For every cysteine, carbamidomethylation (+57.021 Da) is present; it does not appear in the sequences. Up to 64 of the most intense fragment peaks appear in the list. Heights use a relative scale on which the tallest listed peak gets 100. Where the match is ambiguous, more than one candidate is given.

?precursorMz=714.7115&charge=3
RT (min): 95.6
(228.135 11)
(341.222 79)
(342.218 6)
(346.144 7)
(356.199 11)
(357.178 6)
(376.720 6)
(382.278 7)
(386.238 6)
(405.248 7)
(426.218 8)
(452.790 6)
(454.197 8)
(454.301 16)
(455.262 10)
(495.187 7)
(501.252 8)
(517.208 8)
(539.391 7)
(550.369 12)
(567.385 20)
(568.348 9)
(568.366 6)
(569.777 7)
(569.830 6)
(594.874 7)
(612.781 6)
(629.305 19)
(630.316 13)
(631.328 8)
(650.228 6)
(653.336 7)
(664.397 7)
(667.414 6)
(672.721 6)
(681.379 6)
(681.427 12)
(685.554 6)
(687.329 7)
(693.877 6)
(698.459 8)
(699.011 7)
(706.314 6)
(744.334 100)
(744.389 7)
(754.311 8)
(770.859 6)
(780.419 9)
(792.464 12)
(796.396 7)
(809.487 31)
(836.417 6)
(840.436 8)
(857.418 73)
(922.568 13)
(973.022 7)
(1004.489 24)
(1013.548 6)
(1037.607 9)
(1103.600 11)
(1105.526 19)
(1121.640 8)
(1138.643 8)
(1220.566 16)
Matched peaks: nothing assigned
Proposed peptide: unassigned
Observed mass: 2141.113 Da

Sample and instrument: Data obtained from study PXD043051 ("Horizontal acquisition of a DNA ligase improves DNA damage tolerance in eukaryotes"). Sample species: Adineta vaga. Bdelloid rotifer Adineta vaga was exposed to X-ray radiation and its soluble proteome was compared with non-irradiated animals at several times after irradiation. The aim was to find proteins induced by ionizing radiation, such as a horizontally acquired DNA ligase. Recorded for this sample: material: whole animal soluble protein extract. Cleavage enzyme: trypsin. Source instrument: timsTOF Pro.